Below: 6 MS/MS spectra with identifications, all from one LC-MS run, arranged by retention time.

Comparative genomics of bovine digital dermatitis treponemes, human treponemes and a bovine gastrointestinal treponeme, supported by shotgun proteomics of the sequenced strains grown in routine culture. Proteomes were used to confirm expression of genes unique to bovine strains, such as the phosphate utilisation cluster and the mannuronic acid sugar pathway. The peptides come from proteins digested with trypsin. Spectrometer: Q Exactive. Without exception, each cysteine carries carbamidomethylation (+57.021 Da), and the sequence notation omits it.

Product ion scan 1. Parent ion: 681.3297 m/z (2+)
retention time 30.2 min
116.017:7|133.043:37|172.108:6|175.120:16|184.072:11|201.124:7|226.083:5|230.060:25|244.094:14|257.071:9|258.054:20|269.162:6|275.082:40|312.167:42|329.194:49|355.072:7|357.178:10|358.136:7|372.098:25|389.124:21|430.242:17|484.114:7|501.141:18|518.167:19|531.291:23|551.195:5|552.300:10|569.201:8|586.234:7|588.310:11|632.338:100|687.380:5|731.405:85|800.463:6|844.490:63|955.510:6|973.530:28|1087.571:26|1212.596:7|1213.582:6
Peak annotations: 133.043 = a1, 175.120 = y1, 201.124 = VT internal, 226.083 = NE-H2O internal, 244.094 = NE internal, 257.071 = b2-H2O, 258.054 = b2-NH3, 275.082 = b2, 312.167 = y3-NH3, 329.194 = y3, 357.178 = NEL internal, 358.136 = NNE internal, 372.098 = b3-NH3, 389.124 = b3, 430.242 = y4, 501.141 = b4-NH3, 518.167 = b4, 531.291 = y5, 632.338 = y6, 731.405 = y7, 844.490 = y8, 973.530 = y9, 1087.571 = y10
Best hit: CNNELVTTTPGR
Confidence: 99%
Mods: only the fixed ones
Calculated monoisotopic mass: 1360.6405 Da
Bond coverage: 9 of 11
Measured neutral mass: 1360.645 Da
Order not fixed by the main ion series: C1-N2, P10-G11

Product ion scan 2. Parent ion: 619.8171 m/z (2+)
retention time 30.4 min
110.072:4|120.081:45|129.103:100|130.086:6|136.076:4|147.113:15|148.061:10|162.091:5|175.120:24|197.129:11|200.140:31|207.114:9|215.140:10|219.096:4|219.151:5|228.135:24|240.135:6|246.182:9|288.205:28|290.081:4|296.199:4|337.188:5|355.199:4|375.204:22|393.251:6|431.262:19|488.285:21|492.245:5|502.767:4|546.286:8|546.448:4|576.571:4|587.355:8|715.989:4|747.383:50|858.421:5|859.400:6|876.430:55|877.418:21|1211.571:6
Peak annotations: 120.081 = immonium F, 175.120 = y1, 207.114 = a2, 288.205 = y2, 290.081 = EC internal, 488.285 = y4, 492.245 = b4, 502.767 = y8++, 546.286 = y9++, 587.355 = y5, 747.383 = y6, 858.421 = y7-H2O, 859.400 = y7-NH3, 876.430 = y7
Best hit: FSKECVAELR
Confidence: 99%
Mods: only the fixed ones
Calculated monoisotopic mass: 1237.6125 Da
Bond coverage: 8 of 9
Measured neutral mass: 1237.620 Da
Order not fixed by the main ion series: A7-E8

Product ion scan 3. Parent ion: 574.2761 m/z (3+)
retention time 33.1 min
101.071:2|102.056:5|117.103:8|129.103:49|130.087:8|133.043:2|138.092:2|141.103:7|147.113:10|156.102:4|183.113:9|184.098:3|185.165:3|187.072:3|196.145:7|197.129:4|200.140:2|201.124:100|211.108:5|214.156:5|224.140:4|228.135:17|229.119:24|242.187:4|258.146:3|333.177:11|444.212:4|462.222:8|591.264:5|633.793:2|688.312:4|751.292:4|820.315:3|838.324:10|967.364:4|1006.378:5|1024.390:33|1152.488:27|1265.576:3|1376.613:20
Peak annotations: 101.071 = immonium Q, 102.056 = immonium E, 129.103 = y1-H2O, 130.087 = y1-NH3, 133.043 = immonium C(cam), 147.113 = y1, 187.072 = GE internal, 200.140 = VQ-CO internal, 201.124 = a2, 211.108 = b2-H2O, 228.135 = VQ internal, 229.119 = b2, 242.187 = LK internal, 258.146 = y2-H2O, 333.177 = y3, 444.212 = y4-H2O, 462.222 = y4, 591.264 = y5, 688.312 = y12-H2O++, 751.292 = y6, 820.315 = y7-H2O, 838.324 = y7, 967.364 = y8, 1006.378 = y9-H2O, 1024.390 = y9, 1152.488 = y10, 1265.576 = y11, 1376.613 = y12-NH3
Best hit: DLVQLKGESCEEGEK
Confidence: 99%
Mods: only the fixed ones
Calculated monoisotopic mass: 1719.7985 Da
Bond coverage: 11 of 14
Measured neutral mass: 1719.806 Da
Order not fixed by the main ion series: D1-L2, V3-Q4, G13-E14

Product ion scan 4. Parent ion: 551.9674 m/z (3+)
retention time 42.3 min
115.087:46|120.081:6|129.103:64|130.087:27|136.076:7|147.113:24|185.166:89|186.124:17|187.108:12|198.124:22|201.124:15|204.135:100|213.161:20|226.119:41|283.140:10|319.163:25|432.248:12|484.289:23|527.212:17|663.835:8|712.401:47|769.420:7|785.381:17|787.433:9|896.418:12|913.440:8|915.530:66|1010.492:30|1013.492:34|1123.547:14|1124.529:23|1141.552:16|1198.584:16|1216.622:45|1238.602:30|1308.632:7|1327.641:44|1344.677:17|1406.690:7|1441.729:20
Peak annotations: 129.103 = y1-H2O, 130.087 = y1-NH3, 147.113 = y1, 185.166 = a2, 186.124 = y2-H2O, 187.108 = y2-NH3, 198.124 = PQ-CO internal, 204.135 = y2, 213.161 = b2, 226.119 = PQ internal, 283.140 = PQG internal, 319.163 = y3, 432.248 = y4, 484.289 = DVRI internal, 527.212 = PQGED internal, 663.835 = y12-H2O++, 915.530 = y8, 1216.622 = y11, 1344.677 = y12, 1441.729 = y13
Best hit: IVPQGEDVRIDIDGK
Confidence: 99%
Mods: none
Calculated monoisotopic mass: 1652.8733 Da
Bond coverage: 8 of 14
Measured neutral mass: 1652.880 Da
Order not fixed by the main ion series: I1-V2, G5-D7, V8-D11

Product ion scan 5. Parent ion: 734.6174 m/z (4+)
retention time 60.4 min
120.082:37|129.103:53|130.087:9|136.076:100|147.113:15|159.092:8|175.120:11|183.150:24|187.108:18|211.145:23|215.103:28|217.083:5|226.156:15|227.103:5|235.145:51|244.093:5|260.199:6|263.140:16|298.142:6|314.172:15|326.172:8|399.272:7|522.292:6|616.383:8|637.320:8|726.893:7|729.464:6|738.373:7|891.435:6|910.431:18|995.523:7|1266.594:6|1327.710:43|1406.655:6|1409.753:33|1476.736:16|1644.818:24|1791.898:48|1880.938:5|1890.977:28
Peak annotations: 120.082 = immonium F, 129.103 = y1-H2O, 130.087 = y1-NH3, 136.076 = immonium Y, 147.113 = y1, 159.092 = immonium W, 235.145 = a2, 260.199 = y2, 263.140 = b2, 298.142 = PEA internal, 326.172 = PID internal, 522.292 = y4, 637.320 = y5, 910.431 = y7, 1266.594 = y10, 1476.736 = y12
Best hit: VYTDDPKTNPEAKPIDQISWDDFIK
Confidence: 90%
Mods: none
Calculated monoisotopic mass: 2934.4287 Da
Bond coverage: 8 of 24
Measured neutral mass: 2934.440 Da
Order not fixed by the main ion series: V1-Y2, T3-K13, P14-I15, D16-I18, S19-W20, D22-F23

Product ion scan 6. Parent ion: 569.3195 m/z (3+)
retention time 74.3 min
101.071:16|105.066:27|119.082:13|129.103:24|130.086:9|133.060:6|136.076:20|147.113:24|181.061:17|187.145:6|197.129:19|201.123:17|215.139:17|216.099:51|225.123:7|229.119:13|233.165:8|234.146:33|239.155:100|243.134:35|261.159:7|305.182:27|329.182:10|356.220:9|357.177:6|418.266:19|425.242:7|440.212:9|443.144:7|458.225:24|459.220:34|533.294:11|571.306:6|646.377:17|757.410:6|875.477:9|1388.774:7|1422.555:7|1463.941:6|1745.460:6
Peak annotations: 101.071 = immonium Q, 129.103 = y1-H2O, 130.086 = y1-NH3, 147.113 = y1, 201.123 = y4-NH3++, 216.099 = b2, 234.146 = y2, 305.182 = y3, 329.182 = b3, 356.220 = IEL internal, 357.177 = QLD internal, 418.266 = y4, 440.212 = b4-H2O, 458.225 = b4, 533.294 = y5, 571.306 = b5, 646.377 = y6, 757.410 = y7-NH3, 875.477 = y8
Best hit: SQIELFITQLDIASK
Confidence: 99%
Mods: none
Calculated monoisotopic mass: 1704.9298 Da
Bond coverage: 11 of 14
Measured neutral mass: 1704.937 Da
Order not fixed by the main ion series: S1-Q2, F6-I7, T8-Q9